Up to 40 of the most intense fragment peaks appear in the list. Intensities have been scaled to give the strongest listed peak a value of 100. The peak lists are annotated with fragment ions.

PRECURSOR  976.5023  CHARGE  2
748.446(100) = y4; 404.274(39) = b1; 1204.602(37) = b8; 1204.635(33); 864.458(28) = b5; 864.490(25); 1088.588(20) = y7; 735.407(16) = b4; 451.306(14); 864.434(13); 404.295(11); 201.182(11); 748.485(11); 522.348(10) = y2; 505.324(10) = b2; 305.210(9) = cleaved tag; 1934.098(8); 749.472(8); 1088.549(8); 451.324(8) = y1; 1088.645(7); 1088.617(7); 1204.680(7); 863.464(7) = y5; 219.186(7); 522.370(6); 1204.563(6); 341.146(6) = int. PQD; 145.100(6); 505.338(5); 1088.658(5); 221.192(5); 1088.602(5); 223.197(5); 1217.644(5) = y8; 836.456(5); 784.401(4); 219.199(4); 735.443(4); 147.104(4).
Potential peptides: {"(+304.21)-VTTEEPQDPEAK(+304.21)": "near certain, 99%"}
Theoretical neutral mass: 1951.0360 Da
Mass error: -23.5 ppm
Share of listed intensity explained: 55%
Cleavages seen: 8 of 11
Source protein: MBD domain-containing protein (Ahy_A07g037392, A0A445CIM7)
Precursor neutral mass: 1950.990 Da

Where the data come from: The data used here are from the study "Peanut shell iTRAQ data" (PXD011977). organism=Arachis hypogaea. Conditions of this sample: run type: fraction series; material: shell; extract: high-pH reversed-phase peptide fraction; itraq channels: mixed treatment conditions. Digestion of the proteins employed trypsin. Mass spectrometer: TripleTOF 5600.